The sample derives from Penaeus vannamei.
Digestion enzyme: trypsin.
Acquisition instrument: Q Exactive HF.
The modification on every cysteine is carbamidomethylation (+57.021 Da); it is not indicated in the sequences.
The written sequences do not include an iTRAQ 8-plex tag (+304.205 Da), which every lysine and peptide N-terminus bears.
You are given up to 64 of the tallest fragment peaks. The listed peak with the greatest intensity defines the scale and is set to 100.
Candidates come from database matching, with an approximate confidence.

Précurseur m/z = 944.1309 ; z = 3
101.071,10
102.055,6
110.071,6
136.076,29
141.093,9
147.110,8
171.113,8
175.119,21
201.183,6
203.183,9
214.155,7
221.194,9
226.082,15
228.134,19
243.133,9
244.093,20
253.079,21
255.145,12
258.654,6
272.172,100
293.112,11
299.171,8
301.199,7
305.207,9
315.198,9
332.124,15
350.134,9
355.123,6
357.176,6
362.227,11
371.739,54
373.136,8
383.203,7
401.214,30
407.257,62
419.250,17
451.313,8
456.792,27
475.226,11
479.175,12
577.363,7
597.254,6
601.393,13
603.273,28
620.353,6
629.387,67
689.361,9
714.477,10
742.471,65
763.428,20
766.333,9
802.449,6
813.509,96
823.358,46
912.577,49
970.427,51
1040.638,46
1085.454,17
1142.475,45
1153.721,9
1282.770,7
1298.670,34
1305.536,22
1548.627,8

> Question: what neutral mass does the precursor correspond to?
Evaluating 3 × (m/z − 1.00728) gives 2829.371 Da.

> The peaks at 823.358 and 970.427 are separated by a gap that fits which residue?
The gap is 147.069, which matches phenylalanine (F), residue mass 147.068.

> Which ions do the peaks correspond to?
175.119 [y1] | 272.172 [y2] | 401.214 [y3] | 603.273 [y5] | 766.333 [y6] | 823.358 [y7] | 970.427 [y8] | 1085.454 [y9] | 1142.475 [y10] | 1305.536 [y11] | 1548.627 [y13] | 419.250 [b2] | 629.387 [b4] | 742.471 [b5] | 813.509 [b6] | 912.577 [b7] | 1040.638 [b8] | 1153.721 [b9] | 1282.770 [b10] | 255.145 [y2-NH3] | 383.203 [y3-H2O] | 601.393 [a4] | 714.477 [a5] | 171.113 [internal AV] | 226.082 [internal EN-H2O] | 228.134 [internal VQ] | 243.133 [internal IE] | 244.093 [internal EN] | 293.112 [internal EY] | 299.171 [internal AVQ] | 332.124 [internal EYG-H2O] | 350.134 [internal EYG] | 355.123 [internal ENE-H2O] | 357.176 [internal IEN] | 373.136 [internal ENE] | 101.071 [immonium Q] | 102.055 [immonium E] | 136.076 [immonium Y]

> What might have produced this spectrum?
GGPIIAVQIENEYGN(+0.98)FGYSDEPR
Posterior probability: 99%
Alternative assignments: none

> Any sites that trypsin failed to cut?
None.